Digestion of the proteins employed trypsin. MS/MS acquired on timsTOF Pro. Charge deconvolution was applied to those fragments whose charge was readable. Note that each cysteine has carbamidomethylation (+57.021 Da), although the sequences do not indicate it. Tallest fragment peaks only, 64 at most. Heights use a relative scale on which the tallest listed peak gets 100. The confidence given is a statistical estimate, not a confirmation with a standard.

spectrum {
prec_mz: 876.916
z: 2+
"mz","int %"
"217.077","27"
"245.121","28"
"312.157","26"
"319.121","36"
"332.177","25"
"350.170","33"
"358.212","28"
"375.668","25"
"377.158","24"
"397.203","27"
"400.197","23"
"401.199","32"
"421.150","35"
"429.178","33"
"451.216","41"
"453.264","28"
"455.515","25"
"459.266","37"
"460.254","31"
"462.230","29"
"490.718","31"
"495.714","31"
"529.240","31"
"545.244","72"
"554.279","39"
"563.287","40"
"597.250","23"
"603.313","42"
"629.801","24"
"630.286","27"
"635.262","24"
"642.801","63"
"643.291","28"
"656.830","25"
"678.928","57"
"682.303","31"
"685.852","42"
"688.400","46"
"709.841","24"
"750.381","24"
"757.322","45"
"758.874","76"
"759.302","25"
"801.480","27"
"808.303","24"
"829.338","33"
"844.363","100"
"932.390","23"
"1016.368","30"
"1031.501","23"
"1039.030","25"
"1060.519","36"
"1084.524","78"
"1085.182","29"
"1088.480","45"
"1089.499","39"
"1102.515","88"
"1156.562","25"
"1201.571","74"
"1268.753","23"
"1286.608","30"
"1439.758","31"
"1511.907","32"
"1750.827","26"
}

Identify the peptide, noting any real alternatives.
VHYENNSPFLTITSM, probability 99%

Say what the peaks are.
{"y4": 451.216, "b3": 400.197, "b4": 529.240, "b5": 643.291, "b6": 757.322, "b7": 844.363, "b9": 1088.480, "b10": 1201.571, "b13^2": 758.874, "b11-H2O^2": 642.801, "int PFL": 358.212}

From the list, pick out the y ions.
y4.

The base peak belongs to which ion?
That's b7 at m/z 844.363, in other words the first 7 residues (VHYENNS), charge 1+.

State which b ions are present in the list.
b3, b4, b5, b6, b7, b9, b10 and b13.

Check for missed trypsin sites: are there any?
There are none.